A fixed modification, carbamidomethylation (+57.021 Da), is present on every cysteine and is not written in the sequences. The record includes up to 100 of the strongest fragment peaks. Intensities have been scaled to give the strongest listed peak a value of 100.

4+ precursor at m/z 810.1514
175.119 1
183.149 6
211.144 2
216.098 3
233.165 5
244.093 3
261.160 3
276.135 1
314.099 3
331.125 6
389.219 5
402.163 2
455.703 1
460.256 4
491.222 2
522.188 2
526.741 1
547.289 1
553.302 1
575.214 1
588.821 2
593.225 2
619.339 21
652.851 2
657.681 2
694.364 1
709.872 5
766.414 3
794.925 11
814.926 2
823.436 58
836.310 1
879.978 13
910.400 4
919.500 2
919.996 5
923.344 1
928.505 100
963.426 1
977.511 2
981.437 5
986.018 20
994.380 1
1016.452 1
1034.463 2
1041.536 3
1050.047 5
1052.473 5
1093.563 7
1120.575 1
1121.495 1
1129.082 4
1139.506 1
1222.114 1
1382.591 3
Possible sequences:
1. LFQASTM[+15.9949]DAASQDPIGGLNQASGTSLSEIRR [firm, 99%]
Mods: oxidation on M7; Elemental formula: C134H221N41O50S; Theoretical neutral mass: 3236.5732 Da; Precursor error: +1.0 ppm; Share of listed intensity explained: 95%; Bonds covered: 20 of 30; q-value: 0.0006; Source protein: Minichromosome maintenance protein 5 (MCM5, P29496); Species: Saccharomyces cerevisiae; Precursor neutral mass: 3236.576 Da; Order not shown by the fragments: L1-F2, T6-M7, S22-R30
Annotation: 175.119 y1; 183.149 int. PI-CO; 211.144 int. PI; 216.098 int. SQ; 233.165 a2; 244.093 int. QD; 261.160 b2; 276.135 int. FQ; 331.125 int. SQD; 389.219 b3; 402.163 int. ASQD; 460.256 b4; 547.289 b5; 553.302 y10++; 588.821 y11++; 619.339 y18+++; 652.851 y12++; 657.681 y19+++; 709.872 y13++; 766.414 y14++; 794.925 y15++; 814.926 y16-NH3++; 823.436 y16++; 879.978 y17++; 910.400 b8; 919.500 y18-H2O++; 919.996 y18-NH3++; 928.505 y18++; 963.426 b9-H2O; 977.511 y19-NH3++; 981.437 b9; 986.018 y19++; 1034.463 b10-H2O; 1041.536 y20-NH3++; 1050.047 y20++; 1052.473 b10; 1093.563 y21++; 1120.575 y22-NH3++; 1121.495 b11-H2O; 1129.082 y22++; 1139.506 b11; 1222.114 y24++; 1382.591 b13

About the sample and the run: The sample was obtained from Saccharomyces cerevisiae. Crosslinking mass spectrometry was used to check the 3D organisation of the phosphorylated MCM2-7 double hexamer bound to Sld3-Sld7, especially the flexible Sld3/7 regions, in support of cryo-EM models. A single BS3-crosslinked preparation was digested and fractionated by size exclusion chromatography, and each fraction was analysed by LC-MS/MS, with some fractions injected twice. Recorded for this sample: run type: fraction series; material: purified MCM2-7 double hexamer-Sld3/Sld7 protein complex; treatment: BS3 crosslinking; dose: 5 mM BS3; extract: tryptic peptides, size exclusion enriched crosslinked peptides; fraction: SEC fraction 7. Protein digestion was performed with trypsin. The instrument was Orbitrap Fusion Lumos.